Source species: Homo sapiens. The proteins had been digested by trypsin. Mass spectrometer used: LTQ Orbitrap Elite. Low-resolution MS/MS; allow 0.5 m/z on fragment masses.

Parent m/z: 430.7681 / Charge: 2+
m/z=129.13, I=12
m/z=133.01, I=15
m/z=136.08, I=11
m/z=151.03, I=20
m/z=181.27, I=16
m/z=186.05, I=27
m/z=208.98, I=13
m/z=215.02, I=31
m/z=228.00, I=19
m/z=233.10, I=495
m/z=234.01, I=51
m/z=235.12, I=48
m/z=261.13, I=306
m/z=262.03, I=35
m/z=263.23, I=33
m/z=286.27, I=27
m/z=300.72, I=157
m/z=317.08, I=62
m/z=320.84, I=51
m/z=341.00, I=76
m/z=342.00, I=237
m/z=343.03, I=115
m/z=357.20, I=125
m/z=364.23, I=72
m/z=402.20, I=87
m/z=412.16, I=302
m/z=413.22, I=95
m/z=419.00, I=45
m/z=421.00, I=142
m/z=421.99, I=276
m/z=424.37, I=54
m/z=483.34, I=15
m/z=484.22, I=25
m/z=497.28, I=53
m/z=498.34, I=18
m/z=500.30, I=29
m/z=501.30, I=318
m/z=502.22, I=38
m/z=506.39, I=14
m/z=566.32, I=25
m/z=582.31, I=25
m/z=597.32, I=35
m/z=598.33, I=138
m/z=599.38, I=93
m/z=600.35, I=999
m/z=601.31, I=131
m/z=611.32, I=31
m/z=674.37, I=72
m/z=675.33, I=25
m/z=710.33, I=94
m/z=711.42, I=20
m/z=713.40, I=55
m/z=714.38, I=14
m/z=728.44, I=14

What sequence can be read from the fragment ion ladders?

The precursor, m/z 430.7681 with charge state 2+, has neutral mass 859.522 Da.

For the y series, read from the C-terminus and start from water plus a proton (19.018):
y? 151.03: +132.01 = an unassigned stretch
y? 364.23: +213.20 = maybe G + R, or N + V; order not shown
y? 501.30: +137.07 = H
y? 600.35: +99.05 = V
y? 713.40: +113.05 = L/I
From: last y ion; to: whole peptide (MH+); difference: 147.13 = F

b fragments, read from the N-terminus, starting with one proton (1.007):
b2 261.13: +260.12 = maybe E + M, or F + L/I, or L/I + M(+15.99), or P + Y; order not shown
b4 497.28: +236.15 = maybe H + V; order not shown
b5 611.32: +114.04 = N
b6 710.33: +99.01 = V
From the final b ion to the full peptide (MH+, water subtracted): 132.19 = an unassigned stretch

What the steps support is FLVHNV(132.01 Da); they leave the rest open. L is written for L/I.

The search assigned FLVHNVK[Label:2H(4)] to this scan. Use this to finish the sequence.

132.01 = K[Label:2H(4)] (calculated 132.120)
The peptide's calculated mass is 859.522 Da.

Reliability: near certain, 99%
Identified fragments:
151.03 y1
233.10 a2
261.13 b2
300.72 y5²⁺
357.20 y6²⁺
364.23 y3
421.99 parent-H2O²⁺
484.22 y4-NH3
497.28 b4
498.34 b4+i
501.30 y4
502.22 y4+i
582.31 y5-H2O
600.35 y5
601.31 y5+i
611.32 b5
710.33 b6
711.42 b6+i
713.40 y6
714.38 y6+i